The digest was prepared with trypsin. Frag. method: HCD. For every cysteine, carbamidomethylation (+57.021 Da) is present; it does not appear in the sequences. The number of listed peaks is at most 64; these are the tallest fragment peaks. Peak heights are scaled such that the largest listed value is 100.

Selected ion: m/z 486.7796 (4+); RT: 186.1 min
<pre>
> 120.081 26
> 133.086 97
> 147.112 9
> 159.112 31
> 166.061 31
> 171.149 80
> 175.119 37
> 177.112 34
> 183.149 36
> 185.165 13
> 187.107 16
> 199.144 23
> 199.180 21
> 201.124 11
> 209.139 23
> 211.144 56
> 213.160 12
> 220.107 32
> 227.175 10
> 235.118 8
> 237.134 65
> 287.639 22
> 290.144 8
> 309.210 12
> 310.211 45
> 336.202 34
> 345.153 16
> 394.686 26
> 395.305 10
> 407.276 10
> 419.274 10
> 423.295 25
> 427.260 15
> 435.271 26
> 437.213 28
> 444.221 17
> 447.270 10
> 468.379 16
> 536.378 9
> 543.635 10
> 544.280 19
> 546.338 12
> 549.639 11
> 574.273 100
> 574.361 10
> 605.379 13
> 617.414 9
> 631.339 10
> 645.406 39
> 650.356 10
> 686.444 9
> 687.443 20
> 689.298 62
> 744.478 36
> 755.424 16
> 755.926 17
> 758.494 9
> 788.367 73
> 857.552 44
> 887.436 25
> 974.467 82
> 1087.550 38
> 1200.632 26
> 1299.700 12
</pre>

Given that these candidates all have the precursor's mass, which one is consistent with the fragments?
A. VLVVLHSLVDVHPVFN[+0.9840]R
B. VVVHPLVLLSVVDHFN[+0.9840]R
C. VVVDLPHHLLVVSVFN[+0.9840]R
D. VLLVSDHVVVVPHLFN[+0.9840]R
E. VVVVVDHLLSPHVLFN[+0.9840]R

Option: B; peptide: VVVHPLVLLSVVDHFN[+0.9840]R. For the b and y ions, the match counts are 4 for A, 24 for B, 5 for C, 4 for D and 5 for E.

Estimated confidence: near certain
Matched peaks: 175.119 [y1]; 290.144 [y2]; 437.213 [y3]; 574.273 [y4]; 287.639 [y4++]; 689.298 [y5]; 345.153 [y5++]; 788.367 [y6]; 394.686 [y6++]; 887.436 [y7]; 444.221 [y7++]; 974.467 [y8]; 1087.550 [y9]; 544.280 [y9++]; 1200.632 [y10]; 1299.700 [y11]; 650.356 [y11++]; 755.424 [y13++]; 549.639 [y14+++]; 199.144 [b2]; 435.271 [b4]; 645.406 [b6]; 744.478 [b7]; 857.552 [b8]; 171.149 [a2]; 407.276 [a4]; 617.414 [a6]; 159.112 [internal-SV-CO]; 183.149 [internal-PL-CO]; 185.165 [internal-LV-CO]; 187.107 [internal-SV]; 199.180 [internal-LL-CO]; 201.124 [internal-LS]; 209.139 [internal-VH-CO]; 211.144 [internal-PL]; 213.160 [internal-LV]; 227.175 [internal-LL]; 235.118 [internal-HP]; 237.134 [internal-VH]; 310.211 [internal-PLV]; 336.202 [internal-VVH]; 423.295 [internal-PLVL]; 447.270 [internal-VHPL]; 536.378 [internal-PLVLL]; 120.081 [F immonium]; 755.926 [y13++ 13C]